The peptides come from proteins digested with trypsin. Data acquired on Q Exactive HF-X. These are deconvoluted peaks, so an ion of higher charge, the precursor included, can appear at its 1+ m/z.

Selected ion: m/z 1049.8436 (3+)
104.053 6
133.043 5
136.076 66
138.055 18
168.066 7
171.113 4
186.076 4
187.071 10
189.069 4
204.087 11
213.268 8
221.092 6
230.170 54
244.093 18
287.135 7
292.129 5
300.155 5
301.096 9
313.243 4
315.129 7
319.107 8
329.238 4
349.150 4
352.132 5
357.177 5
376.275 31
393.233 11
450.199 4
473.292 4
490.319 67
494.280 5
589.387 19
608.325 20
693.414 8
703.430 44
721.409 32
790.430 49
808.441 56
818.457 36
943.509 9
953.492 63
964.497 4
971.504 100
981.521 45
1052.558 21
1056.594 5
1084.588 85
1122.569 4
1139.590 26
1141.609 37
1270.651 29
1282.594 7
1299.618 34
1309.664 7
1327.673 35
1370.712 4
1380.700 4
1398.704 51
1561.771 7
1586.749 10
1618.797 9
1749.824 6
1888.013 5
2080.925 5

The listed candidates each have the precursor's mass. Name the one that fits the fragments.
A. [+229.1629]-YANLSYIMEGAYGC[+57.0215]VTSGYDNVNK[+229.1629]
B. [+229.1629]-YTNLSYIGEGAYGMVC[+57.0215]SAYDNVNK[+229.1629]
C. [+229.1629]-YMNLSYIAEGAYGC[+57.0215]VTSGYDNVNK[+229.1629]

[+229.1629]-YTNLSYIGEGAYGMVC[+57.0215]SAYDNVNK[+229.1629], option B.

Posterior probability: 0.99
Peak identities:
104.053,M immonium
133.043,C(cam) immonium
136.076,Y immonium
171.113,IG internal
187.071,GE internal
189.069,GM internal
221.092,YG internal
230.170,intact tag
244.093,GEG internal
292.129,GAY internal
300.155,IGE internal
301.096,C[+57.0215]SA-H2O internal
315.129,GEGA internal
319.107,C[+57.0215]SA internal
349.150,GAYG internal
352.132,YGM internal
357.177,IGEG internal
376.275,y1+
393.233,b1+
473.292,y2-NH3+
490.319,y2+
494.280,b2+
589.387,y3+
608.325,b3+
693.414,a4+
703.430,y4+
721.409,b4+
790.430,b5-H2O+
808.441,b5+
818.457,y5+
943.509,a6+
953.492,b6-H2O+
964.497,y6-NH3+
971.504,b6+
981.521,y6+
1052.558,y7+
1056.594,a7+
1084.588,b7+
1122.569,y8-NH3+
1139.590,y8+
1141.609,b8+
1270.651,b9+
1282.594,y9-NH3+
1299.618,y9+
1309.664,b10-H2O+
1327.673,b10+
1370.712,a11+
1380.700,b11-H2O+
1398.704,b11+
1561.771,b12+
1586.749,y12+
1618.797,b13+
1749.824,b14+